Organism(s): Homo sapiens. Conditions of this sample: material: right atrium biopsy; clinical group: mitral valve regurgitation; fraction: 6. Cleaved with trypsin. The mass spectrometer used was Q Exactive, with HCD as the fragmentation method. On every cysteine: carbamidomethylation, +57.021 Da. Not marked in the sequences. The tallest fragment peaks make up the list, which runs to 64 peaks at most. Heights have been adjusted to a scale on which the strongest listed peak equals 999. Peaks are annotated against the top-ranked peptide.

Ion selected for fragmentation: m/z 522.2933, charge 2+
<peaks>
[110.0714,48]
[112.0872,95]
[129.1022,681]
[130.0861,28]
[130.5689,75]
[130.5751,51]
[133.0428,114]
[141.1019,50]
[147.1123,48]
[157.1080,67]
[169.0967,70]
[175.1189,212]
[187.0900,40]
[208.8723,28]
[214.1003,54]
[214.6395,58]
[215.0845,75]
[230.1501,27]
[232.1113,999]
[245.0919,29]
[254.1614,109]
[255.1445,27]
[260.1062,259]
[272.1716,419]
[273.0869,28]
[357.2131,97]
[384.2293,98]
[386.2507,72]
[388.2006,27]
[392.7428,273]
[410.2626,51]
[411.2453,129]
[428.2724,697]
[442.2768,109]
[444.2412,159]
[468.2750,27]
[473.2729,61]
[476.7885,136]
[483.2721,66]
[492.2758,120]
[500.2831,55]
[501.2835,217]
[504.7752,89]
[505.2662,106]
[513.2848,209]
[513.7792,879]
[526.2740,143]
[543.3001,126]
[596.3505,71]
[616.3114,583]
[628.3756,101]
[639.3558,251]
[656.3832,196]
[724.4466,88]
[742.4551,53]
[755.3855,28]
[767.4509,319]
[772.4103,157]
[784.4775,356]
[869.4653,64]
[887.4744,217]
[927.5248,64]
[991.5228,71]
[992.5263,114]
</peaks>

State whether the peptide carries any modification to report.
Modifications to report: none.

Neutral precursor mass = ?
That works out to 1042.572 Da: (m/z − 1.00728) × 2.

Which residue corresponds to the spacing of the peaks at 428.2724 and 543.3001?
The gap amounts to 115.0277; the matching residue is aspartate (D) at residue mass 115.0269.

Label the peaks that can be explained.
  112.0872 imm. R-NH3
  133.0428 a1
  157.1080 y1-H2O
  175.1189 y1
  232.1113 a2
  254.1614 y2-H2O
  255.1445 y2-NH3
  260.1062 b2
  272.1716 y2
  357.2131 internal KLD
  384.2293 y6-NH3^2+
  388.2006 b3
  392.7428 y6^2+
  410.2626 y3-H2O
  411.2453 y3-NH3
  428.2724 y3
  442.2768 y7^2+
  483.2721 b4-H2O
  501.2835 b4
  513.2848 parent-H2O^2+
  513.7792 parent-NH3^2+
  526.2740 y4-NH3
  543.3001 y4
  616.3114 b5
  639.3558 y5-NH3
  656.3832 y5
  755.3855 b6-NH3
  767.4509 y6-NH3
  772.4103 b6
  784.4775 y6
  869.4653 b7

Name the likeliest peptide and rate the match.
CVKLDRPR
Estimated confidence: 99%
Also possible: nothing close

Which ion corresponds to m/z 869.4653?
What appears at m/z 869.4653 is b7, namely the first 7 residues (CVKLDRP), charge 1+.

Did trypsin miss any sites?
1 skipped, after K3.

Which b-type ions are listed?
b2, b3, b4, b5, b6 and b7.